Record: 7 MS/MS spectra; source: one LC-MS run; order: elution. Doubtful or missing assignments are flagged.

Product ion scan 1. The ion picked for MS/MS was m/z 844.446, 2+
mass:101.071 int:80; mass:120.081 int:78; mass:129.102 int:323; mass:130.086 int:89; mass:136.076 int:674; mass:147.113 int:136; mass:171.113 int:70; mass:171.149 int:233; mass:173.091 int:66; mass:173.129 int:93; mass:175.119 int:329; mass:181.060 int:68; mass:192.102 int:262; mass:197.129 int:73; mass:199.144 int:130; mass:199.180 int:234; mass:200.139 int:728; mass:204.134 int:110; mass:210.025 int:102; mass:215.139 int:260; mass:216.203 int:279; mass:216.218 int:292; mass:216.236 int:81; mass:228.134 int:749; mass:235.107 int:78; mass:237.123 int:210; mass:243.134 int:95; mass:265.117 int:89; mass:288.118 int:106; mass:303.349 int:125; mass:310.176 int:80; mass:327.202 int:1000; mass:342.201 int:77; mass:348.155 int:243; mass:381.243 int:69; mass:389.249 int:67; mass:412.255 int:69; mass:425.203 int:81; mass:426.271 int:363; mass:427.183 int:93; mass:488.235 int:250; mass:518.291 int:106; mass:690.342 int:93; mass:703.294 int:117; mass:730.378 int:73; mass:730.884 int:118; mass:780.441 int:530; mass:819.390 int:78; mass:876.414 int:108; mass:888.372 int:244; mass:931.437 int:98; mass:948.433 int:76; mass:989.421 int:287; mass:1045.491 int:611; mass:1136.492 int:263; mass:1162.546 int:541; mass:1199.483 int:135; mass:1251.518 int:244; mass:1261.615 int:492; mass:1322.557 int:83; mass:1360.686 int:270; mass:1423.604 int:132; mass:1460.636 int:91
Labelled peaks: 147.113: y1, 204.134: y2, 389.249: y4, 518.291: y5, 690.342: y7, 876.414: y8, 1162.546: y11, 1261.615: y12, 1360.686: y13, 730.378: y14++, 228.134: b2, 327.202: b3, 426.271: b4, 129.102: y1-H2O, 130.086: y1-NH3, 310.176: b3-NH3, 200.139: a2, 101.071: imm Q, 730.884: y14++ isotope
Best match: NIVVVGTQWGDEGKGK at M+1 [99%]
Calculated mass: 1685.8737 Da | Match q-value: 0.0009

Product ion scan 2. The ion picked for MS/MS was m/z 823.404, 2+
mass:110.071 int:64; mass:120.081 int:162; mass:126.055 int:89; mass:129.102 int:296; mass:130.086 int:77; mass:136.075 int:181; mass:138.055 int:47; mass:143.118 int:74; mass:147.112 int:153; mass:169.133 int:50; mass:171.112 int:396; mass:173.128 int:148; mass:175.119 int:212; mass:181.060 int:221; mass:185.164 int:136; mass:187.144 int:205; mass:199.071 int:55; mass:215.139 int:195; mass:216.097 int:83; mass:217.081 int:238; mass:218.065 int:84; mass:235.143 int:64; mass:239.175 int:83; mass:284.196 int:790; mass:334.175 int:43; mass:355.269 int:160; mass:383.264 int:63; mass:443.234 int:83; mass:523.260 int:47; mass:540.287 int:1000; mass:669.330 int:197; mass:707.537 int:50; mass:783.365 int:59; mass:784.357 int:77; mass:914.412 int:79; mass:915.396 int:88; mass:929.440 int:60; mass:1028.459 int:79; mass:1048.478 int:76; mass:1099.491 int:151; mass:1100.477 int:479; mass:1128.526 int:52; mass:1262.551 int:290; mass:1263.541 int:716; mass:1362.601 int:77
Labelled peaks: 175.119: y1, 443.234: y4, 540.287: y5, 669.330: y6, 784.357: y7, 915.396: y8, 1100.477: y10, 1263.541: y11, 1362.601: y12, 171.112: b2, 284.196: b3, 383.264: b4, 523.260: y5-NH3, 143.118: a2, 355.269: a4, 136.075: imm Y
Best match: VALVYGQMN(+0.98)EPPGNR [85%]; alternatively VALVYGQ(+0.98)MNEPPGNR [10%]
Same sequence; the site is what is uncertain.
Calculated mass: 1644.7930 Da | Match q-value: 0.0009

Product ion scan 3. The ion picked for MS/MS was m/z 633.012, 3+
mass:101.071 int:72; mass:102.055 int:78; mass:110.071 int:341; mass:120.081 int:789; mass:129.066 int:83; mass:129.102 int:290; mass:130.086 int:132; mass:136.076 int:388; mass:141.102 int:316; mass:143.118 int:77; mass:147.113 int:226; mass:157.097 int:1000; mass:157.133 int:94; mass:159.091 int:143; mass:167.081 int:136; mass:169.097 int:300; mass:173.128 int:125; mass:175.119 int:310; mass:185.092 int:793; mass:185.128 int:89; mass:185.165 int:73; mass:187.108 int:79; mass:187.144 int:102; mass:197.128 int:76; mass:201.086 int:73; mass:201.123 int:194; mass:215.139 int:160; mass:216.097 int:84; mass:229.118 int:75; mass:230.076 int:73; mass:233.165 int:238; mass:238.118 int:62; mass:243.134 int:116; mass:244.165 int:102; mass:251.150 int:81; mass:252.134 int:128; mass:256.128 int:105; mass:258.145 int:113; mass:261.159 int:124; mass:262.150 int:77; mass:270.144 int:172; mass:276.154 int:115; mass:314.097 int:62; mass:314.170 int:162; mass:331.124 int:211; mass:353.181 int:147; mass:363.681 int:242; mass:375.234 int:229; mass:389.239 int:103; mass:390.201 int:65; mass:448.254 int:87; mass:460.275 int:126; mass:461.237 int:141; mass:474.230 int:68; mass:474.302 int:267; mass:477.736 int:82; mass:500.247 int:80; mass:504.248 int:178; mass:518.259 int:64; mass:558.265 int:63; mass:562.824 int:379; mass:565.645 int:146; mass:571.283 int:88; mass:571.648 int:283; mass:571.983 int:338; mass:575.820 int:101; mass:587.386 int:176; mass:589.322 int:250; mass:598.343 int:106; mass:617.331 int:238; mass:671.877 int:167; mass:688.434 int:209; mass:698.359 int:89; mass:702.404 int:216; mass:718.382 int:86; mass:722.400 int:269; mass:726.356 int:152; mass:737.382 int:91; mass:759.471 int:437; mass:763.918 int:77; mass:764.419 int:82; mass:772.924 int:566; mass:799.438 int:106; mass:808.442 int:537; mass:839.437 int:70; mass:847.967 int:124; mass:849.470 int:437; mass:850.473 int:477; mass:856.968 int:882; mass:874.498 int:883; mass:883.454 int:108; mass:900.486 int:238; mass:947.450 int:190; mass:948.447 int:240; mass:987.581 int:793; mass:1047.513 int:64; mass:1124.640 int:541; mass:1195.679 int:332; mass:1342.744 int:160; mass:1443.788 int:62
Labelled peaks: 175.119: y1, 262.150: y2, 375.234: y3, 474.302: y4, 587.386: y5, 688.434: y6, 759.471: y7, 874.498: y8, 987.581: y9, 1124.640: y10, 562.824: y10++, 1195.679: y11, 598.343: y11++, 1342.744: y12, 671.877: y12++, 1443.788: y13, 722.400: y13++, 772.924: y14++, 808.442: y15++, 856.968: y16++, 571.648: y16+++, 900.486: y17++, 185.092: b2, 353.181: b4, 763.918: y14-H2O++, 799.438: y15-H2O++, 847.967: y16-H2O++, 167.081: b2-H2O, 157.097: a2, 141.102: PA-CO internal, 169.097: PA internal, 173.128: LS-CO internal, 187.144: TL-CO internal, 197.128: TL-H2O internal, 201.123: LS internal, 215.139: TL internal, 229.118: LD internal, 238.118: SPA-H2O internal, 251.150: HL internal, 252.134: PAT-H2O internal, 256.128: SPA internal, 270.144: PAT internal, 518.259: PATTF internal, 110.071: imm H, 120.081: imm F, 571.983: y16+++ isotope, 764.419: y14-H2O++ isotope
Best match: PSPATTFAHLDATLVLSR [99%]
Calculated mass: 1896.0105 Da | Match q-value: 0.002

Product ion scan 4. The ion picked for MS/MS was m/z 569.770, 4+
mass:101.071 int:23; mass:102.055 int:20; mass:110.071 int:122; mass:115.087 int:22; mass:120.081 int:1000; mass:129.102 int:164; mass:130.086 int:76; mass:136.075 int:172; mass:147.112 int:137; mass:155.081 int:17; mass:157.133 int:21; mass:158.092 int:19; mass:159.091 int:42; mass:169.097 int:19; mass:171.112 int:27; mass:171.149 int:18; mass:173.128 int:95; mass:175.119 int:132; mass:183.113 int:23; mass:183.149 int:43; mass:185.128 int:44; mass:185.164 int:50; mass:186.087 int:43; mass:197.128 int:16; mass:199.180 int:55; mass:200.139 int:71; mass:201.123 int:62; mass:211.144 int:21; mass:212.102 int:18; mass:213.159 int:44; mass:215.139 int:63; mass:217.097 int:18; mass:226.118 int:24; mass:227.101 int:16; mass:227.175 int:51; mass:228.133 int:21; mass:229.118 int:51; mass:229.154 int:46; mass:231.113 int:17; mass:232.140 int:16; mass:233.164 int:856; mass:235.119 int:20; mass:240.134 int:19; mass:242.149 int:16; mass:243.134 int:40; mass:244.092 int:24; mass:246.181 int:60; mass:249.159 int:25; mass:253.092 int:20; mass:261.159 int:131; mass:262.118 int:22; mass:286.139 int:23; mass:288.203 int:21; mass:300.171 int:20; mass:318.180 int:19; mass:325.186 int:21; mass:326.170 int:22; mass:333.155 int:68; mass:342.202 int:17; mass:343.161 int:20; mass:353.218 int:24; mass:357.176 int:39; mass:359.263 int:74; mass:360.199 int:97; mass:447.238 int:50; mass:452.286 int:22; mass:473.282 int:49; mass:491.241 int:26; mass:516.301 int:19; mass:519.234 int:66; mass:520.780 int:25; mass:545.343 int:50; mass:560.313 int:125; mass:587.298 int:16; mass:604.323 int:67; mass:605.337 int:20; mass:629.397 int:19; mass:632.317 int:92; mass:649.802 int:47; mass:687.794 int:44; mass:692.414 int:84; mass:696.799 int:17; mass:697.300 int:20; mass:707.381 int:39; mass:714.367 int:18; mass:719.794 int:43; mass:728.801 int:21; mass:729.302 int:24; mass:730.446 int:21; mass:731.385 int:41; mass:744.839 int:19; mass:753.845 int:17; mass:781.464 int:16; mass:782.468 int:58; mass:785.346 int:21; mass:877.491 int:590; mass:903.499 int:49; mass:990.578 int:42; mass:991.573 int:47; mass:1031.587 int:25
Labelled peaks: 175.119: y1, 232.140: y2, 360.199: y3, 473.282: y4, 560.313: y5, 707.381: y6, 649.802: y11++, 286.139: b5++, 728.801: b12++, 785.346: b13++, 158.092: y1-NH3, 719.794: b12-H2O++, 102.055: a1, 101.071: imm Q, 120.081: imm F, 729.302: b12++ isotope
Best match: ETDKPFLM(+15.99)PVEDIFSIQGR, carrying a calcium ion in place of two protons (+37.947 Da) at an undetermined site [75%]; alternatively other [25%]

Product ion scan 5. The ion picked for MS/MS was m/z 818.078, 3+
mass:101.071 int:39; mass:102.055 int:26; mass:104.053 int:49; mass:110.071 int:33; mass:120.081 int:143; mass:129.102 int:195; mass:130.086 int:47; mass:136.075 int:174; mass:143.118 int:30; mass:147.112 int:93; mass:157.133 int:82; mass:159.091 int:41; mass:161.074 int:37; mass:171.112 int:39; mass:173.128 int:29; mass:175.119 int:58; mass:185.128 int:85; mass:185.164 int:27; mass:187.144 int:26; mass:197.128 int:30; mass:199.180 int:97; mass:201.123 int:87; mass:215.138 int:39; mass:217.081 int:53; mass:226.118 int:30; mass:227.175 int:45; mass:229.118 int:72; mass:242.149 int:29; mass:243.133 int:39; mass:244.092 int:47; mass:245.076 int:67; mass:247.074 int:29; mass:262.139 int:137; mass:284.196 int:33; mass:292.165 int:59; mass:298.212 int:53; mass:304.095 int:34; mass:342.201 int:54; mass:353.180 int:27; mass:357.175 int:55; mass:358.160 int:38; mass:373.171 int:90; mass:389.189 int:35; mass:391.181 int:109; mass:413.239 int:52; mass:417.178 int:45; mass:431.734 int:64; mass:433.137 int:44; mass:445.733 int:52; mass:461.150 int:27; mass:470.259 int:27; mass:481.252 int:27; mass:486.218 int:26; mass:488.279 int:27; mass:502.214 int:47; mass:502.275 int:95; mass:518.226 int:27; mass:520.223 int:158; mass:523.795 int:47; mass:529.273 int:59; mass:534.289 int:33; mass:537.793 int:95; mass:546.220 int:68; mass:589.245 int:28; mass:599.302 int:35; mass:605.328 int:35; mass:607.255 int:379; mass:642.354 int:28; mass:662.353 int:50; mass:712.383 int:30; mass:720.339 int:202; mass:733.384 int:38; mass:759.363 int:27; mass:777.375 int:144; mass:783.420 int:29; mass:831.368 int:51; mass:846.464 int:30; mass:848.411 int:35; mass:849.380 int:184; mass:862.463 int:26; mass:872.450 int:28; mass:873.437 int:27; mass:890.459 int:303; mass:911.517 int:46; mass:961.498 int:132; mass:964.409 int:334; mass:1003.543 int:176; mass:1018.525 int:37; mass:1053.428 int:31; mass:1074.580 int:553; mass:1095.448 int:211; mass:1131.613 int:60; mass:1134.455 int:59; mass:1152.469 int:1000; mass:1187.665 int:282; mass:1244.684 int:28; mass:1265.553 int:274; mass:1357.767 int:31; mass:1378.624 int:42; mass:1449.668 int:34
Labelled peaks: none made
Best match: not identified

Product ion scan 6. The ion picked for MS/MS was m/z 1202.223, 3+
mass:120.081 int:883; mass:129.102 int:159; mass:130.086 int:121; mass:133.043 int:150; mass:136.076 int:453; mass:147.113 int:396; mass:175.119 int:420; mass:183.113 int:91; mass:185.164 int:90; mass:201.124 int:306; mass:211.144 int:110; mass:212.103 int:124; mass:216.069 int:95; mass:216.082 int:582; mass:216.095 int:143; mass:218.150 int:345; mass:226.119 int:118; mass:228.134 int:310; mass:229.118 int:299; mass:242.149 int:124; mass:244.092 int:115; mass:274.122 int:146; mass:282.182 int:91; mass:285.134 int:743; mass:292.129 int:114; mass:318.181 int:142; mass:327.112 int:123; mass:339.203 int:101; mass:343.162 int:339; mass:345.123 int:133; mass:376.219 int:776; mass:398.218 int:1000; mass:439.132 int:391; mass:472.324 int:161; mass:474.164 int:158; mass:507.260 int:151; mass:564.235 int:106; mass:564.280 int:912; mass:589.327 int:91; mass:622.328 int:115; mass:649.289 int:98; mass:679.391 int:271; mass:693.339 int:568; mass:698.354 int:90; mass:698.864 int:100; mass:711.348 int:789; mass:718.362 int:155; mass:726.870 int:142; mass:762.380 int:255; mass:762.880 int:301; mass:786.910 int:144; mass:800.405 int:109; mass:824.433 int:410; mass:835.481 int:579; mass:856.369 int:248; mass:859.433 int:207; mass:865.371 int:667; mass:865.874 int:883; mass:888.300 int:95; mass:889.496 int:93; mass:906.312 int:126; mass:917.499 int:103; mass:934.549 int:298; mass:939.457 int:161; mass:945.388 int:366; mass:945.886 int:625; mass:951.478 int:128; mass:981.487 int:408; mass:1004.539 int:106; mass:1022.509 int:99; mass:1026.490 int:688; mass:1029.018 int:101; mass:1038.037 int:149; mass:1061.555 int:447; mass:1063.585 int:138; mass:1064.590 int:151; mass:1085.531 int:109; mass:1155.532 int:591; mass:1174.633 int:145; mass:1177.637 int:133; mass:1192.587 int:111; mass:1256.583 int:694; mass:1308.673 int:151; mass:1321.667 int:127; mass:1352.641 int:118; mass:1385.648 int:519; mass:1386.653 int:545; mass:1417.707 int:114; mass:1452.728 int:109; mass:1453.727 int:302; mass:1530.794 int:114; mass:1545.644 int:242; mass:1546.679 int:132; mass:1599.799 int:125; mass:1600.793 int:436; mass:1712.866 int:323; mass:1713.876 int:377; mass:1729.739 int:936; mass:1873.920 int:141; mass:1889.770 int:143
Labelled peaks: 147.113: y1, 218.150: y2, 376.219: y4, 507.260: y5, 564.280: y6, 711.348: y7, 824.433: y8, 939.457: y9, 1026.490: y10, 1155.532: y11, 1256.583: y12, 285.134: b2, 398.218: b3, 679.391: b6, 835.481: b8, 934.549: b9, 1063.585: b10, 1177.637: b11, 589.327: b11++, 1308.673: b12, 698.354: b13++, 1452.728: b14, 726.870: b14++, 1599.799: b15, 800.405: b15++, 1712.866: b16, 129.102: y1-H2O, 130.086: y1-NH3, 201.124: y2-NH3, 693.339: y7-H2O, 1546.679: y29-NH3++, 718.362: b14-NH3++, 211.144: IP internal, 228.134: AGV internal, 229.118: VE internal, 242.149: LAG internal, 244.092: EN internal, 274.122: IC(+57.02) internal, 282.182: PLA internal, 292.129: SGF internal, 318.181: GFI internal, 339.203: PLAG internal, 343.162: VEN internal, 120.081: imm F, 133.043: imm C(cam), 1064.590: b10 isotope, 1453.727: b14 isotope, 1600.793: b15 isotope, 1713.876: b16 isotope
Best match: FHIPLAGVVENMSGFIC(+57.02)P(+15.99)SC(+57.02)DTESDIFGMGTAK at M+1 [90%]
Calculated mass: 3602.6190 Da

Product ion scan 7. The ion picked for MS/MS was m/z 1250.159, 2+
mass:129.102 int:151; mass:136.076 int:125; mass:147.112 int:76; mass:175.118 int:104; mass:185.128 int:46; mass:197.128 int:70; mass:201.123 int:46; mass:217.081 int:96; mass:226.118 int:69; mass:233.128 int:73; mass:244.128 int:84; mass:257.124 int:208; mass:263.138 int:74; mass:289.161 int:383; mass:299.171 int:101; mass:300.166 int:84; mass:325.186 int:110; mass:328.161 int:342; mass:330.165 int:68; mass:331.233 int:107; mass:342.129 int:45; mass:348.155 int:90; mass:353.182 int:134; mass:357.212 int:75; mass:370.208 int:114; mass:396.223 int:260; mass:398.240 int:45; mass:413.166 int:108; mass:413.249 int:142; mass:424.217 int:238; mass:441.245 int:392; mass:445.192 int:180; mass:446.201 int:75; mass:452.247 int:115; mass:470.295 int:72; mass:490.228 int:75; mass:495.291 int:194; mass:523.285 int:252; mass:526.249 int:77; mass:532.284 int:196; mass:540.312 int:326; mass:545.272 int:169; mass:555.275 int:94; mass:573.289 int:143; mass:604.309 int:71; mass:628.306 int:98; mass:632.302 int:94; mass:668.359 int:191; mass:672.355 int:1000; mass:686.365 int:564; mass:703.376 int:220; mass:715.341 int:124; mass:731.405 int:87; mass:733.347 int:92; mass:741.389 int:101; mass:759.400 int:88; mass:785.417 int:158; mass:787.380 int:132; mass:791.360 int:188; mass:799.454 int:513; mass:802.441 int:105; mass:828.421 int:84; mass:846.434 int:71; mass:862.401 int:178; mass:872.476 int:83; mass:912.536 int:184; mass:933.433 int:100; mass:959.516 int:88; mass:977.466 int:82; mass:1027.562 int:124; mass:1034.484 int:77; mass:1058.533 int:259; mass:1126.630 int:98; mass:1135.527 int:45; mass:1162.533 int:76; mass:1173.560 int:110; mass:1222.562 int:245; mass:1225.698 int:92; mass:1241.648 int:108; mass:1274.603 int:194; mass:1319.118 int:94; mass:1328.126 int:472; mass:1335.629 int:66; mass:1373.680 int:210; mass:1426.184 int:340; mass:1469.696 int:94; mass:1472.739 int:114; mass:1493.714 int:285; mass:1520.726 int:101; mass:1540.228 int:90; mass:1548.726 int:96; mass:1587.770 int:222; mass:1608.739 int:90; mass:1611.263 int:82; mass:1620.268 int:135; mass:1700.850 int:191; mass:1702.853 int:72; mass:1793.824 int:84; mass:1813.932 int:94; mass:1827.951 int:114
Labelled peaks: 147.112: y1, 331.233: y3, 672.355: y6, 787.380: y7, 1058.533: y10, 1173.560: y11, 1274.603: y12, 1373.680: y13, 1472.739: y14, 1587.770: y15, 1700.850: y16, 1813.932: y17, 217.081: b2, 330.165: b3, 445.192: b4, 573.289: b5, 686.365: b6, 799.454: b7, 912.536: b8, 1027.562: b9, 1126.630: b10, 1225.698: b11, 1827.951: b17, 129.102: y1-H2O, 555.275: b5-H2O, 668.359: b6-H2O, 741.389: b14-NH3++, 1241.648: precursor-NH3++, 342.129: DPE internal, 357.212: LDK internal, 413.166: PEDA internal, 470.295: LDKL internal, 526.249: PEDAI internal
Best match: TDLDKLILN(+0.98)VVTDGTLDPEDAIK [99%]
Calculated mass: 2498.3003 Da | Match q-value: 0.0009

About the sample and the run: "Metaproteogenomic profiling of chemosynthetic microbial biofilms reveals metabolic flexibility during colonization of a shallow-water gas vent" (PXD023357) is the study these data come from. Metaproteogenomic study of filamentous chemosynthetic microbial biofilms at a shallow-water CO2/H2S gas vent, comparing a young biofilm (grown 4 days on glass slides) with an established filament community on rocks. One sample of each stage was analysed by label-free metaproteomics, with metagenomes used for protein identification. Proteins extracted in Laemmli buffer with DTT, sonication, 95 °C, then urea; SDS-PAGE in-gel tryptic digest; label-free nanoLC-MS/MS on C18 with Q Exactive HF, data-dependent top-20 HCD; X!Tandem search against metagenomes. Experimental condition: organism: microbial mat metagenome (Epsilon- and Gammaproteobacteria); material: filamentous microbial biofilm; setting: shallow-water marine gas vent, about 3 m depth; extract: total protein, Laemmli buffer and urea, in-gel trypsin digest; method: label-free nanoLC-MS/MS, C18, Q Exactive HF, data-dependent acquisition. The proteins underwent trypsin digestion.